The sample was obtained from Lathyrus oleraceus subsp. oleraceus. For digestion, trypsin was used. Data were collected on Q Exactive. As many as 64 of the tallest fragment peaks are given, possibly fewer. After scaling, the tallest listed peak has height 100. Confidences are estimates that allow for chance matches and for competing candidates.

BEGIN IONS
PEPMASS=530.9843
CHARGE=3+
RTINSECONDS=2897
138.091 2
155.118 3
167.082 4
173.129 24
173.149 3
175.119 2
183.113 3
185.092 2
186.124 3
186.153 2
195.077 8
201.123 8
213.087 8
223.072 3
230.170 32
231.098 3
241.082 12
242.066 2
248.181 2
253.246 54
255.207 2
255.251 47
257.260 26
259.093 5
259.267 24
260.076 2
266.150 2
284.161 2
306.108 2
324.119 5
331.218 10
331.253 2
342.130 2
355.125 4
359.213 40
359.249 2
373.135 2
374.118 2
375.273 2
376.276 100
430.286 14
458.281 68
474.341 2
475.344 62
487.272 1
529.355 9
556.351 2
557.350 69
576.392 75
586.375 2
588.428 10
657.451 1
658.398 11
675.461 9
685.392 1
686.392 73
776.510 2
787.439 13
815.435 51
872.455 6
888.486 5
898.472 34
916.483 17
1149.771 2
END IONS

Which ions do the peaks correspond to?
173.129 [int. TV-28] | 183.113 [int. TV-18] | 201.123 [int. TV] | 213.087 [int. ET-18] | 230.170 [tag ion] | 231.098 [int. ET] | 241.082 [int. EE-18] | 259.093 [int. EE] | 331.218 [a1] | 359.213 [b1] | 359.249 [y1-17] | 376.276 [y1] | 430.286 [a2] | 458.281 [b2] | 475.344 [y2] | 529.355 [a3] | 557.350 [b3] | 576.392 [y3] | 657.451 [y4-18] | 658.398 [a4] | 675.461 [y4] | 686.392 [b4] | 776.510 [y5] | 787.439 [a5] | 815.435 [b5] | 888.486 [a6] | 898.472 [b6-18] | 916.483 [b6]

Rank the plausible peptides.
1. (+229.16)-EVVEETVTVK(+229.16) - 99%

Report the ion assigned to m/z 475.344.
Assignment for m/z 475.344: y2, i.e. the last 2 residues (VK), charge 1+.

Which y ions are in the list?
y1, y2, y3, y4 and y5.